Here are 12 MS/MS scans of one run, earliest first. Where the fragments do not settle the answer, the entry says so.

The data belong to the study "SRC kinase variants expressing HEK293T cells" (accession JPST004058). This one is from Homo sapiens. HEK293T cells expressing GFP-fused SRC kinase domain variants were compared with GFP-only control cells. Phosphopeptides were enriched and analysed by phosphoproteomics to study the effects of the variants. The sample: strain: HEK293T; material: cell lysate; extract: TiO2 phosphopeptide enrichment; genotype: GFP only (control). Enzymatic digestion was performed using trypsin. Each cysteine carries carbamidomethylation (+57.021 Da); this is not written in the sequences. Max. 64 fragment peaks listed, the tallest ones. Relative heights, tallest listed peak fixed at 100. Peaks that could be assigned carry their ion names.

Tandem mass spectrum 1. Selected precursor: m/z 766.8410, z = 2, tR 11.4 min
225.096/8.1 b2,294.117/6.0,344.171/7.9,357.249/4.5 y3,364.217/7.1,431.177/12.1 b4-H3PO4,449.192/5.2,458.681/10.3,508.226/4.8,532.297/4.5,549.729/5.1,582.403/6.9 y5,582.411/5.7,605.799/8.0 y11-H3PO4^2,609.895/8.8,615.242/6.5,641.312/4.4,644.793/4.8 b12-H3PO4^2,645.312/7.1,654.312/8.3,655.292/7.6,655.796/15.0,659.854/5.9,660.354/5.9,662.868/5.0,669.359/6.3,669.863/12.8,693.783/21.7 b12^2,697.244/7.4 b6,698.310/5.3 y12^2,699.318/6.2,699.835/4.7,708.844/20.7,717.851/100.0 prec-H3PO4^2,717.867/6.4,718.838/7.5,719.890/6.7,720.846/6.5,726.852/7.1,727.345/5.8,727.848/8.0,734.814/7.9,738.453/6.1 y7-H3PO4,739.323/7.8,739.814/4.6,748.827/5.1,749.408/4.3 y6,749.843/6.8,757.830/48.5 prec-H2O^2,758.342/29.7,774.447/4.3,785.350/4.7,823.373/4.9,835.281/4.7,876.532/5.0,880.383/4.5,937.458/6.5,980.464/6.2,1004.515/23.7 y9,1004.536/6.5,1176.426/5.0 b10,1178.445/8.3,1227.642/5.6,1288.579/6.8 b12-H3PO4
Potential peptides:
  HSHS(+79.97)PASS(+79.97)PKPLK - fair, 80%
  HSHS(+79.97)PAS(+79.97)SPKPLK - speculative, 15%
Localization is not certain.

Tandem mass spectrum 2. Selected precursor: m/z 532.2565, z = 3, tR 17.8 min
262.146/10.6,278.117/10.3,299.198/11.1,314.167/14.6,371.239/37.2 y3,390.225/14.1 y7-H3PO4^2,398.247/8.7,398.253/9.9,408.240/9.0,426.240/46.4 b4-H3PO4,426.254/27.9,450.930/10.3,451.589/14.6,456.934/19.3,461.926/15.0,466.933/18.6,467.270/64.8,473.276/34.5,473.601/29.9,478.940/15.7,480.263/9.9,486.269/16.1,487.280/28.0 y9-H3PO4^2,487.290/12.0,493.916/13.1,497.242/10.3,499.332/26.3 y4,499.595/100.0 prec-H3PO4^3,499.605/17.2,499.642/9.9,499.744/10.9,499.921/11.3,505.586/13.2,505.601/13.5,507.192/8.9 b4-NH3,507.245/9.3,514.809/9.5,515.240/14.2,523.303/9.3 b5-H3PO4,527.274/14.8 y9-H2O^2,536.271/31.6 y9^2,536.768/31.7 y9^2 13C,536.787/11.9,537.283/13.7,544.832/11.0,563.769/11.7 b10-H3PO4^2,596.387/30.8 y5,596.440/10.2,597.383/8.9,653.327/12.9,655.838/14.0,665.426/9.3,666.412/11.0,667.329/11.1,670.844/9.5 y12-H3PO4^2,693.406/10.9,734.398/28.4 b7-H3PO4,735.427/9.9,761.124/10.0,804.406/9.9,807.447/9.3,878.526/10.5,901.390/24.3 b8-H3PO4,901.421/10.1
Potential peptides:
  RSS(+79.97)LPPNS(+79.97)PKPVR - tentative, 55%
  RS(+79.97)SLPPNS(+79.97)PKPVR - tentative, 45%
Localization is not certain.

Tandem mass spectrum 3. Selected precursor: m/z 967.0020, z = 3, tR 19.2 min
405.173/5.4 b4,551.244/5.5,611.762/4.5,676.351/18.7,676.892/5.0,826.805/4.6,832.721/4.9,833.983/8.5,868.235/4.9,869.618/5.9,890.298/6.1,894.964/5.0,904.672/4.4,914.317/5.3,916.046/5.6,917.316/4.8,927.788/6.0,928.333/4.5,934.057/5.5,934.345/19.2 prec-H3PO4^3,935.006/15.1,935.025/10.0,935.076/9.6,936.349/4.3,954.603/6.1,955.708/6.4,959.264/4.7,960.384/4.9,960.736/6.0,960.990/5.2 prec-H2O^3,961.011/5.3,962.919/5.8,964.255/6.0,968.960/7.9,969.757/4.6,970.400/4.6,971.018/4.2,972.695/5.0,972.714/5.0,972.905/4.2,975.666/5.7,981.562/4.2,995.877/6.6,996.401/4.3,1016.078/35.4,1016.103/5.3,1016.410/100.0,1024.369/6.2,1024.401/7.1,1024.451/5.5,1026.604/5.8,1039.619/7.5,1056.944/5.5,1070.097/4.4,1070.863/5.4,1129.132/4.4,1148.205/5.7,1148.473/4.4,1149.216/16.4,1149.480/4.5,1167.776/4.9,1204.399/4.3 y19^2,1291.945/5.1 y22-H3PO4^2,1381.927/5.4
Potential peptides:
  AFGESS(+79.97)TES(+79.97)DEEEEEGCGHTHCVR - speculative, 10%
  AFGESSTES(+79.97)DEEEEEGCGHT(+79.97)HCVR - speculative, 10%
  AFGESST(+79.97)ES(+79.97)DEEEEEGCGHTHCVR - speculative, 5%
  AFGESS(+79.97)TESDEEEEEGCGHT(+79.97)HCVR - speculative, 5%
Localization is not certain.

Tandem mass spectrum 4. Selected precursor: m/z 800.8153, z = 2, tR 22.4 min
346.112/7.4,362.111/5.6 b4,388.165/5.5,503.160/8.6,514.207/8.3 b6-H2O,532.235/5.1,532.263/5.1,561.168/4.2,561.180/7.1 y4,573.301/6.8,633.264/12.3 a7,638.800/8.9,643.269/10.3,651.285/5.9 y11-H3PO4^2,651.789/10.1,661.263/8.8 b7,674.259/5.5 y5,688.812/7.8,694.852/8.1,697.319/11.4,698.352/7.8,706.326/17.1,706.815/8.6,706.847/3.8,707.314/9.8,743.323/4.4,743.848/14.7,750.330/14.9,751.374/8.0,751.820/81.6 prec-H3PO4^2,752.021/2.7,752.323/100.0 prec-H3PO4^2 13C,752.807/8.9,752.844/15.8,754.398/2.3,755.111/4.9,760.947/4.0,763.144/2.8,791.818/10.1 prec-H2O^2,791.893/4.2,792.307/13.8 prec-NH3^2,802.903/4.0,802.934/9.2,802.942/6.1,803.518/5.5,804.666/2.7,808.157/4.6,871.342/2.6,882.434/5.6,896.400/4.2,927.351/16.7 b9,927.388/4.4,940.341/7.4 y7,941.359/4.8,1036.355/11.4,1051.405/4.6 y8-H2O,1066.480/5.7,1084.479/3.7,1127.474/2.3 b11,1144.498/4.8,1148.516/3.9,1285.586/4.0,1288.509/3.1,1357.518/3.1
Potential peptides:
  GGSCGLEHELSCS(+79.97)K - good, 85%
  GGSCGLEHELS(+79.97)CSK - speculative, 5%
Localization is not certain.
Mods: phosphorylation on S13
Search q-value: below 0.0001

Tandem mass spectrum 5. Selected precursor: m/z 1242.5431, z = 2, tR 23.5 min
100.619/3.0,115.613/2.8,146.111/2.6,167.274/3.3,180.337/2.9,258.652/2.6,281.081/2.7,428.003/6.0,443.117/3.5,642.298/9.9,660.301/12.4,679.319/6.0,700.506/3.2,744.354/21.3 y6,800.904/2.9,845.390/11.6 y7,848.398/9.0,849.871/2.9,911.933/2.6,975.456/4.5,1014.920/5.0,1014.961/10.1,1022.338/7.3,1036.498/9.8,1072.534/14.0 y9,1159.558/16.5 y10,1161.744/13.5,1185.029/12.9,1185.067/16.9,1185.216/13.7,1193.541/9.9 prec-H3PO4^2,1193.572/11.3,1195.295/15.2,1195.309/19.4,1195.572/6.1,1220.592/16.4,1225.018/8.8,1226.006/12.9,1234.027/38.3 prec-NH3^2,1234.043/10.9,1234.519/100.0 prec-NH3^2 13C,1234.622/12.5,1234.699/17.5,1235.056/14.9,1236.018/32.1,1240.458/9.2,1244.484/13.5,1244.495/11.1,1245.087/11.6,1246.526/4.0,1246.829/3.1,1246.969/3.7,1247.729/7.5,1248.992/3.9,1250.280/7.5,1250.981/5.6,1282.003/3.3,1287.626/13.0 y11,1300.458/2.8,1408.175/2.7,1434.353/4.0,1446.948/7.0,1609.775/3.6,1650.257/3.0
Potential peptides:
  QGGSQPSSFS(+79.97)PGQSQVTPQDQEK - tentative, 45%
  QGGSQPSS(+79.97)FSPGQSQVTPQDQEK - speculative, 10%
Localization is not certain.

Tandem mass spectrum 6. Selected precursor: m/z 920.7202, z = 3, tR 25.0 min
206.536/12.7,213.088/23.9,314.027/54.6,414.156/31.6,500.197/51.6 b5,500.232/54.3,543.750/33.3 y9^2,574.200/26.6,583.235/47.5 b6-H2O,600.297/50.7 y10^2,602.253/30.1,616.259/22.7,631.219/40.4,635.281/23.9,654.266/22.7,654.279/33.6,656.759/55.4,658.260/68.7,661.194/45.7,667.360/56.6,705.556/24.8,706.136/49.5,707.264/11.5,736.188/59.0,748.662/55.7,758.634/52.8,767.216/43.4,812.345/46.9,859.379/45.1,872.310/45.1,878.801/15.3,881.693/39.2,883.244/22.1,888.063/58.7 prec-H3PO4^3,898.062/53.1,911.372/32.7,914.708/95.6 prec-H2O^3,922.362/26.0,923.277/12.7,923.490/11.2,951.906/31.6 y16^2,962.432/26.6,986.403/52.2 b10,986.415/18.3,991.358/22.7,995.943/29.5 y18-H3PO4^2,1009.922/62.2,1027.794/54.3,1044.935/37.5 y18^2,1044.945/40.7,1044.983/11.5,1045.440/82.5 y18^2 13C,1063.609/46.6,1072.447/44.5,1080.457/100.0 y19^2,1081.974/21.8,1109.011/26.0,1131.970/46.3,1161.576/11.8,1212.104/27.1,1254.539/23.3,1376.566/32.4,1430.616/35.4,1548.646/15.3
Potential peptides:
  SPDEATAADQESEDDLS(+79.97)ASRTSLER - speculative, 25%
  SPDEATAADQESEDDLSAS(+79.97)RTSLER - speculative, 25%
  SPDEATAADQESEDDLSASRTS(+79.97)LER - speculative, 25%
  SPDEATAADQESEDDLSASRT(+79.97)SLER - speculative, 10%
Localization is not certain.

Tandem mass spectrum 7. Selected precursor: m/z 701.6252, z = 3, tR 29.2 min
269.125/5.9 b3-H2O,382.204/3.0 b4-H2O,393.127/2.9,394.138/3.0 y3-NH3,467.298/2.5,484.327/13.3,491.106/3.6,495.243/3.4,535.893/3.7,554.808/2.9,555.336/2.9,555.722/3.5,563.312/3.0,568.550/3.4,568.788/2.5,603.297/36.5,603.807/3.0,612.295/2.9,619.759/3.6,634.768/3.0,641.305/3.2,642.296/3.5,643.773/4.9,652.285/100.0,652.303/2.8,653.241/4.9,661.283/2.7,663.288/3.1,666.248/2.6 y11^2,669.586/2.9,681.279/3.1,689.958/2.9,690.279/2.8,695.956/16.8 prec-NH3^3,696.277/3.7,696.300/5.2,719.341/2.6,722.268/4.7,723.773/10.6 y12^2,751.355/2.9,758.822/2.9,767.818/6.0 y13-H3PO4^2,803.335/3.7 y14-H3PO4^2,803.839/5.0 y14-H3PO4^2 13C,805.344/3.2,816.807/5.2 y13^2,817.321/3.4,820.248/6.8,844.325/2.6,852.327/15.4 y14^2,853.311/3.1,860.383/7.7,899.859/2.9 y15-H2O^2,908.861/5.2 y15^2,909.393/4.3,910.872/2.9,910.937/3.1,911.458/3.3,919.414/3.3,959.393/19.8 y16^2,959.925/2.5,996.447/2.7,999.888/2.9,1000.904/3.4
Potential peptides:
  NATLAWDSSHSS(+79.97)IQNS(+79.97)PK - speculative, 25%
  NATLAWDS(+79.97)SHSSIQNS(+79.97)PK - speculative, 20%
  NATLAWDSS(+79.97)HSSIQNS(+79.97)PK - speculative, 15%
  NATLAWDSSHS(+79.97)SIQNS(+79.97)PK - speculative, 15%
Localization is not certain.

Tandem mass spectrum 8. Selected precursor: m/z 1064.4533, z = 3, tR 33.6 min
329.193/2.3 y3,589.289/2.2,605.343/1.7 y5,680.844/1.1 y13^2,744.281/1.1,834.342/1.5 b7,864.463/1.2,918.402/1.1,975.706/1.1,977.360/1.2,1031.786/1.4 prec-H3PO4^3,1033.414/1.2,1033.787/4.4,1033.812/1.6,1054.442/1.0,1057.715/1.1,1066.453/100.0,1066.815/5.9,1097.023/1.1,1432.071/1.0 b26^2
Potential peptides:
  RTCETGEPMEAES(+79.97)GDTSSEGPAQVYLPGR - speculative, 20%
  RTCETGEPMEAESGDTSS(+79.97)EGPAQVYLPGR - speculative, 15%
  RTCETGEPMEAESGDTS(+79.97)SEGPAQVYLPGR - speculative, 10%
  RTCETGEPMEAESGDT(+79.97)SSEGPAQVYLPGR - speculative, 10%
Localization is not certain.

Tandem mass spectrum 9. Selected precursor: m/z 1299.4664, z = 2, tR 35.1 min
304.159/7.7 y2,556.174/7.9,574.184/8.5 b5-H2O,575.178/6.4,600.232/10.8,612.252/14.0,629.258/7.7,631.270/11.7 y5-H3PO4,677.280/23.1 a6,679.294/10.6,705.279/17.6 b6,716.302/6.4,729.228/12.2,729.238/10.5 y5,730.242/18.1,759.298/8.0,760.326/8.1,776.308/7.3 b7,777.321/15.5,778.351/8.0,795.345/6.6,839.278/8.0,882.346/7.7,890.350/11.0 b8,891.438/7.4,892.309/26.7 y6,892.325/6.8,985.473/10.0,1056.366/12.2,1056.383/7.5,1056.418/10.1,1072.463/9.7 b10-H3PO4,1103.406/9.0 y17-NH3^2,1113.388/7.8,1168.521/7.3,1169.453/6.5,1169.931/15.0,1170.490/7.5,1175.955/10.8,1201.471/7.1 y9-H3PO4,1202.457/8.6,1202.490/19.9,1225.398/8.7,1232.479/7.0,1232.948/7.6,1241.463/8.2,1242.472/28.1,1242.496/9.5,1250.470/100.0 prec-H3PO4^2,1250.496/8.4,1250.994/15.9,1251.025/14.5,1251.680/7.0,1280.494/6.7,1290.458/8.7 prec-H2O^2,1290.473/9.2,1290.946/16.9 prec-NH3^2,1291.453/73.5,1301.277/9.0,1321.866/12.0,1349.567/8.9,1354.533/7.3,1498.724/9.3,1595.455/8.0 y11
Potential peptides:
  EMDESLANLS(+79.97)EDEYYS(+79.97)EEER - good, 85%
Mods: phosphorylation on S10 and phosphorylation on S16

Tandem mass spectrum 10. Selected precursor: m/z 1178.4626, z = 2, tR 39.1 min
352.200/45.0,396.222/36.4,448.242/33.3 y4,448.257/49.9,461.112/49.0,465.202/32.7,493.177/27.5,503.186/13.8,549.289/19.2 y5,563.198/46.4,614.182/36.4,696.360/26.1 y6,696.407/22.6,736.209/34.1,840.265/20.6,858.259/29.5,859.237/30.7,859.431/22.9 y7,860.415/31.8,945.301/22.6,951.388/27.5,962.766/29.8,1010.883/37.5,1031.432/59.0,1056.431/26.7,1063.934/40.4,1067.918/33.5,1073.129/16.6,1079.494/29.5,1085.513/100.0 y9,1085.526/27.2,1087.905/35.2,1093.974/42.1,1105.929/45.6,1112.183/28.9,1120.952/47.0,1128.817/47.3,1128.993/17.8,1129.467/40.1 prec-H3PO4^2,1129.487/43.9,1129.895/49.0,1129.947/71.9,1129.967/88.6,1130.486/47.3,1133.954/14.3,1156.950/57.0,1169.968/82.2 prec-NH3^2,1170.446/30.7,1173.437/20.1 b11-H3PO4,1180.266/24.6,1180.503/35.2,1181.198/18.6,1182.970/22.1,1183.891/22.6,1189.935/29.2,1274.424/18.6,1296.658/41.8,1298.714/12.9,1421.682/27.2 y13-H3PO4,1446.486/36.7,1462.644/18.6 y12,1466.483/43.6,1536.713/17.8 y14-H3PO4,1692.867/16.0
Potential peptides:
  TEDTDCDGS(+79.97)PLPEYFTEATK - good, 90%
Mods: phosphorylation on S9
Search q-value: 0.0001

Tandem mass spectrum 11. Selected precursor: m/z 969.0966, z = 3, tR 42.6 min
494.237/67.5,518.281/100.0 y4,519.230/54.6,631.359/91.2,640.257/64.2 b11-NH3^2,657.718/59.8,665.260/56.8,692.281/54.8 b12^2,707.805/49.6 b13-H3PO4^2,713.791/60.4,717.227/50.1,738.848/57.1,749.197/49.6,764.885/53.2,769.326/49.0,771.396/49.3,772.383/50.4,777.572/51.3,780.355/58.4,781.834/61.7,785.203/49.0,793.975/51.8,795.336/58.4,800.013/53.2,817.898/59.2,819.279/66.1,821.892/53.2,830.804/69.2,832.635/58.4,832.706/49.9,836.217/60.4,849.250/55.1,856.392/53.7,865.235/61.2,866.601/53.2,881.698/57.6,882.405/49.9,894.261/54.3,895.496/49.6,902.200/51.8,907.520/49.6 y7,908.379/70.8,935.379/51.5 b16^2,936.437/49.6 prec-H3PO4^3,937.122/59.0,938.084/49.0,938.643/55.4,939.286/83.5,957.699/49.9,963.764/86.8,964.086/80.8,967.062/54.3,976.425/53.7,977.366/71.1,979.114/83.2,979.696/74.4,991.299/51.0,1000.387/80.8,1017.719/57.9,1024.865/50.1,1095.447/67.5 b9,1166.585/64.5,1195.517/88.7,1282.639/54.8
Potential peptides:
  VENKS(+79.97)NEDVNSSELDEEYLIELEK - fair, 75%
  VENKSNEDVNS(+79.97)SELDEEYLIELEK - speculative, 5%
  VENKSNEDVNSS(+79.97)ELDEEYLIELEK - speculative, 5%
Localization is not certain.

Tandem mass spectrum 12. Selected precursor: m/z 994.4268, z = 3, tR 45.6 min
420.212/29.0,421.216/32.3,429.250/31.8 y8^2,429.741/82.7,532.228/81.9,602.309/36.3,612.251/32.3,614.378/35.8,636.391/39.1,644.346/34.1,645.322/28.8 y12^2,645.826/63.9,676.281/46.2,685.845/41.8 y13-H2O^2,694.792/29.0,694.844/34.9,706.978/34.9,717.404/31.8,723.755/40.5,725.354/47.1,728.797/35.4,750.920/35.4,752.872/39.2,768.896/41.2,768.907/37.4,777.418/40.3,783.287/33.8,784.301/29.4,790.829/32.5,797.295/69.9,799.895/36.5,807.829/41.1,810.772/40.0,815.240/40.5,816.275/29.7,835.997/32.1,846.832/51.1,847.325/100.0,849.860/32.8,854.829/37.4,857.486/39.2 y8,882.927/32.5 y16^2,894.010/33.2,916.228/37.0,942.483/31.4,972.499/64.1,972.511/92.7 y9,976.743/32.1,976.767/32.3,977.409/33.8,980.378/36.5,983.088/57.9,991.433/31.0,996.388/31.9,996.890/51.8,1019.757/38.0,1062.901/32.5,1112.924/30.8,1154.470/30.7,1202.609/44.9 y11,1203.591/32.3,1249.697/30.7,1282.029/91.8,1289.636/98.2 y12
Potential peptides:
  TVLY(+79.97)NDDSDNDNFVSTEDPLNLGTSR - fair, 70%
  TVLYNDDS(+79.97)DNDNFVSTEDPLNLGTSR - speculative, 10%
  T(+79.97)VLYNDDSDNDNFVSTEDPLNLGTSR - speculative, 10%
Localization is not certain.